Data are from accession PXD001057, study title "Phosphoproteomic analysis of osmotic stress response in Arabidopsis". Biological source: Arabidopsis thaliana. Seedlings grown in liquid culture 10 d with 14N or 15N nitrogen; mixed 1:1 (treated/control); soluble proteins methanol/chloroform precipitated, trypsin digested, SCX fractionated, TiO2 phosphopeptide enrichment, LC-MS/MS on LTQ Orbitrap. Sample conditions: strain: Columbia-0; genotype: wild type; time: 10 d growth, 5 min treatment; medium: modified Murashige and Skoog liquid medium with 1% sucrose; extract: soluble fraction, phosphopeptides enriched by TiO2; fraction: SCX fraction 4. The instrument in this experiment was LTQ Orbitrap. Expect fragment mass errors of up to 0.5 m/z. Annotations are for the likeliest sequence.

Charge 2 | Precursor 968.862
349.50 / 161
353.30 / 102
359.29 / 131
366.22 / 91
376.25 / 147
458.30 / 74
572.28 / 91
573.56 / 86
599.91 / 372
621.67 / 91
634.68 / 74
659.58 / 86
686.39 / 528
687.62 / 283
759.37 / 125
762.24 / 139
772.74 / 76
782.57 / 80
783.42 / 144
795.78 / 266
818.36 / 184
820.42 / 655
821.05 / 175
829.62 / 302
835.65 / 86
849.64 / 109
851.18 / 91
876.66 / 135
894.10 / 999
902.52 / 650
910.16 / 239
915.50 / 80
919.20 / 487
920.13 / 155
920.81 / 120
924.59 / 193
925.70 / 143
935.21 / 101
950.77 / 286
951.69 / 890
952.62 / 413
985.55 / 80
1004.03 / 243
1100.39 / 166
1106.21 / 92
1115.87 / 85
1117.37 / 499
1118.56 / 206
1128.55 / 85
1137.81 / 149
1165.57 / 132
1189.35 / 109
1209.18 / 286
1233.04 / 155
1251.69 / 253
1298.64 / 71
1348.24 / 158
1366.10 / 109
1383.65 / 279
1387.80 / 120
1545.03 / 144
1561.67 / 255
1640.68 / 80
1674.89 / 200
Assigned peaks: 376.25 y3 +LED, 820.42 y7, 1251.69 y11, 458.30 b4, 572.28 b5 +N, 686.39 b6 +N, 1117.37 b10, 1561.67 b14, 1674.89 b15 +L, 782.57 b7-H2O, 783.42 b7-NH3, 985.55 b9-NH3, 1100.39 b10-NH3, 1118.56 b10 M+1
Best candidate: NNNDNNNSDDPM(ox)AELED
Confidence: almost certain, 99%
Modifications: oxidation on M12
Molecular formula: C72H109N23O38S
Backbone bonds with an ion: 6 of 16
Protein match: BTB/POZ and MATH domain-containing protein 4 (BPM4, Q9SRV1)
Protein positions: 449-465
Observed mass: 1935.709 Da